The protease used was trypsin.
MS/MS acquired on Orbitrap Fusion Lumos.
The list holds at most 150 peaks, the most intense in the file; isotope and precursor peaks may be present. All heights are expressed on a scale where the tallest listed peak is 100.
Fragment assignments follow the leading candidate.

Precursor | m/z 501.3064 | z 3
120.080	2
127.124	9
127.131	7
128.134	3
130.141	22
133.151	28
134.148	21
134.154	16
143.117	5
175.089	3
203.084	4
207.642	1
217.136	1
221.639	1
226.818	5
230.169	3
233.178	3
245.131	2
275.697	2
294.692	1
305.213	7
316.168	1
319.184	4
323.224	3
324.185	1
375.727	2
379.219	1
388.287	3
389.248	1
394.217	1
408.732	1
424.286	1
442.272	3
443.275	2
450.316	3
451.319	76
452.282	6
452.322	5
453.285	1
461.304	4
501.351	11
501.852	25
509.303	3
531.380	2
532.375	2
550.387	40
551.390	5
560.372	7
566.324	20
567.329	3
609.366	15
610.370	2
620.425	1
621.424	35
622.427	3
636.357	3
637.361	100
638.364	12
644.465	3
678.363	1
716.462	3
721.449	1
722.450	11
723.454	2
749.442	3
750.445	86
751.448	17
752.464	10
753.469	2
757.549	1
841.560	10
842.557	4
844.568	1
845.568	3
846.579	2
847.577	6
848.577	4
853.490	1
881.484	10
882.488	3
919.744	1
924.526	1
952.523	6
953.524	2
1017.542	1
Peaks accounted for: 451.319 y1, 550.387 y2, 275.697 y2++, 621.424 y3, 752.464 y4, 452.282 b1, 509.303 b2, 566.324 b3, 637.361 b4, 750.445 b5, 881.484 b6, 952.523 b7, 532.375 y2-H2O, 424.286 a1, 609.366 a4, 722.450 a5, 853.490 a6, 924.526 a7, 175.089 MA-CO internal, 203.084 MA internal, 217.136 LM-CO internal, 245.131 LM internal, 316.168 ALM internal, 120.080 Imm-F, 305.213 whole tag, 127.124 reporter, 127.131 reporter, 128.134 reporter, 130.141 reporter, 133.151 reporter, 134.148 reporter, 134.154 reporter, 452.322 y1 M+1, 453.285 b1 M+1, 551.390 y2 M+1, 567.329 b3 M+1, 610.370 a4 M+1, 622.427 y3 M+1, 638.364 b4 M+1, 723.454 a5 M+1, 751.448 b5 M+1, 753.469 y4 M+1, 882.488 b6 M+1, 953.524 b7 M+1
Peptide: [+304.2071]-FGGALMAVK[+304.2071] (confidence 99%)
Mods: a TMTpro tag on the N-terminus and a TMTpro tag on K9
Molecular formula: C57[13C]14H118N12[15N]4O16S
Theoretical neutral mass: 1500.8984 Da
Explained intensity: 81%
Neutral mass: 1500.897 Da
Order not fixed by the main ion series: none